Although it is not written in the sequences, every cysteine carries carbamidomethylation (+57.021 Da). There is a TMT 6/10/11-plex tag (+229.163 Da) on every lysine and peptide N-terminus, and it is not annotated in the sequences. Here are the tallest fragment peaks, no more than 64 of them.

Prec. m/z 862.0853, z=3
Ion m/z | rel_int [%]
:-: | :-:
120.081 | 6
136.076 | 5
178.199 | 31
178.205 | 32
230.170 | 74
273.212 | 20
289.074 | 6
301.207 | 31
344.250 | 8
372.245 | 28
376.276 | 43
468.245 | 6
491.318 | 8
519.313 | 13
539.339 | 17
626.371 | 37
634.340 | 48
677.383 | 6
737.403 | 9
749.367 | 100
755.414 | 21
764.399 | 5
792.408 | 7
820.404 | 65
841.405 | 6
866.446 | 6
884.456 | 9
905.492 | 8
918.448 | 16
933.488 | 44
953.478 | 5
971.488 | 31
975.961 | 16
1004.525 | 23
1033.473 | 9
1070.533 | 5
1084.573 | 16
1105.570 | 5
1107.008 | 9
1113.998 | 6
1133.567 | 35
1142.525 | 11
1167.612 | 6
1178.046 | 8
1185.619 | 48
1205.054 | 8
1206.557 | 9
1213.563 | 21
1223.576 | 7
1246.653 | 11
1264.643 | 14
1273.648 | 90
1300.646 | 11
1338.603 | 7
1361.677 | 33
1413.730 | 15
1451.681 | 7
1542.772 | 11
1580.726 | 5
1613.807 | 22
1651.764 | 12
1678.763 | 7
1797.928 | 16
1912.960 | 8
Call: AAFDDAIAELDTLSEESYK + a calcium ion in place of two protons (+37.947 Da) (site open)
Estimated confidence: strong, 90%
Competing matches: none in contention
Source protein: 14-3-3 protein epsilon (Ywhae, P62259); Location: 197-215; Organism: Mus musculus; Precursor neutral mass: 2583.234 Da
Fragment assignments: 376.276: y1; 539.339: y2; 626.371: y3; 755.414: y4; 884.456: y5; 971.488: y6; 1084.573: y7; 1185.619: y8; 1338.603: y9; 1451.681: y10; 1580.726: y11; 1651.764: y12; 918.448: y14++; 975.961: y15++; 1033.473: y16++; 1107.008: y17++; 1142.525: y18++; 301.207: b1; 372.245: b2; 519.313: b3; 634.340: b4; 749.367: b5; 820.404: b6; 933.488: b7; 1004.525: b8; 1133.567: b9; 1246.653: b10; 737.403: y4-H2O; 866.446: y5-H2O; 953.478: y6-H2O; 1167.612: y8-H2O; 273.212: a1; 344.250: a2; 491.318: a3; 792.408: a6; 905.492: a7; 1105.570: a9; 120.081: imm F; 136.076: imm Y; 230.170: whole tag

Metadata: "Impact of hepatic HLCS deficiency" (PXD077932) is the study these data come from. The sample originates from Mus musculus. Sample conditions: run type: fraction series; material: liver; genotype: Hlcs floxed; time: 24 h fasted; tmt mix: eGFP-injected control and iCre-injected Hlcs liver knockout; fraction: 16. Proteolysis was carried out with trypsin. Fragment spectra were generated by HCD and measured on Orbitrap Fusion Lumos.